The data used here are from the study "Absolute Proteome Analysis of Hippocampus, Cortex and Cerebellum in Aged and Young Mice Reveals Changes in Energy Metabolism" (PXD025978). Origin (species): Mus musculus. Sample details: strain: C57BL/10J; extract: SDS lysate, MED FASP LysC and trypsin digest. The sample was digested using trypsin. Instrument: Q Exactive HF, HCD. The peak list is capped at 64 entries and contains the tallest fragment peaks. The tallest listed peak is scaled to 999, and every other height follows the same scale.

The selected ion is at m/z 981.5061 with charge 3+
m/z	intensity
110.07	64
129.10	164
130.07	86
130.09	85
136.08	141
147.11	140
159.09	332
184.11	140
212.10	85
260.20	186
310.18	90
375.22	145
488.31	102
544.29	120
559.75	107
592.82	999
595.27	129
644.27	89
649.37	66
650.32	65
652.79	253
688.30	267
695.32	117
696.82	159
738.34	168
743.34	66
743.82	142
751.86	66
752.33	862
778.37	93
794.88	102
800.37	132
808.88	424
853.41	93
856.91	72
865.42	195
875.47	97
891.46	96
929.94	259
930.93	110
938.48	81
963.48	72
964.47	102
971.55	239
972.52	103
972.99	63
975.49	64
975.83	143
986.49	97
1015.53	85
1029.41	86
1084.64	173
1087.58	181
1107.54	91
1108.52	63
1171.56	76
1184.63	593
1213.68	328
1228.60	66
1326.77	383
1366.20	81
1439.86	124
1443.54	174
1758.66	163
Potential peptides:
- NPPSARN[Deamidated]GGHEADAQILELNQQLLDLK - 85%
- anything else - 15%
Modified residues: deamidation on N7; Precursor error: +2.4 ppm; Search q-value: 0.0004; Protein: Microtubule-associated protein RP/EB family member 3 (Mapre3, Q6PER3); Location: 187-213
Ion assignments:
| m/z | ion |
|---|---|
| 110.07 | immonium H |
| 129.10 | y1-H2O |
| 130.09 | y1-NH3 |
| 147.11 | y1 |
| 184.11 | a2 |
| 212.10 | b2 |
| 260.20 | y2 |
| 375.22 | y3 |
| 488.31 | y4 |
| 559.75 | b11++ |
| 595.27 | b12++ |
| 644.27 | b13-NH3++ |
| 652.79 | b13++ |
| 688.30 | b14++ |
| 743.82 | b15-NH3++ |
| 752.33 | b15++ |
| 800.37 | b16-NH3++ |
| 808.88 | b16++ |
| 856.91 | b17-NH3++ |
| 865.42 | b17++ |
| 929.94 | b18++ |
| 971.55 | y8 |
| 975.83 | p-NH3+++ |
| 986.49 | b19++ |
| 1084.64 | y9 |
| 1107.54 | b21++ |
| 1171.56 | b22++ |
| 1213.68 | y10 |
| 1326.77 | y11 |
| 1366.20 | y25++ |
| 1439.86 | y12 |